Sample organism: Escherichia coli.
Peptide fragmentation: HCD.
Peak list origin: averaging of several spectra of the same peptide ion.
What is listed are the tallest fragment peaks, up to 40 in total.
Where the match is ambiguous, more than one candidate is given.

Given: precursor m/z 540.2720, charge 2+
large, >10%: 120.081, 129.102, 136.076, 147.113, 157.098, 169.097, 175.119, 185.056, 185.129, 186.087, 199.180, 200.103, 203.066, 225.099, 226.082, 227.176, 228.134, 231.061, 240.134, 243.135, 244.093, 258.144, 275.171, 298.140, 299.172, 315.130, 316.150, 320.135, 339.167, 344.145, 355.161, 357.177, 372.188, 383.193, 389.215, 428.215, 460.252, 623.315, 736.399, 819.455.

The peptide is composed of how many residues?
9 residues.

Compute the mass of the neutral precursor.
M = (m/z − 1.00728) × 2 = 1078.529 Da.

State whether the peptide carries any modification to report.
None to report.

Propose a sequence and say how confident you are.
DDIIYANQK
Reliability: near certain

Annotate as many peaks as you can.
y1-H2O at 129.102 | imm Y at 136.076 | y1 at 147.113 | a2 at 203.066 | b2 at 231.061 | y2-NH3 at 258.144 | y2 at 275.171 | a3 at 316.150 | b3 at 344.145 | y3-NH3 at 372.188 | y3 at 389.215 | y4 at 460.252 | y5 at 623.315 | y6 at 736.399

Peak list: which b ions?
b2 and b3.

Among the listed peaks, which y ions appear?
y1, y2, y3, y4, y5 and y6.

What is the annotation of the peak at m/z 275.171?
m/z 275.171 corresponds to y2, i.e. the last 2 residues (QK), charge 1+.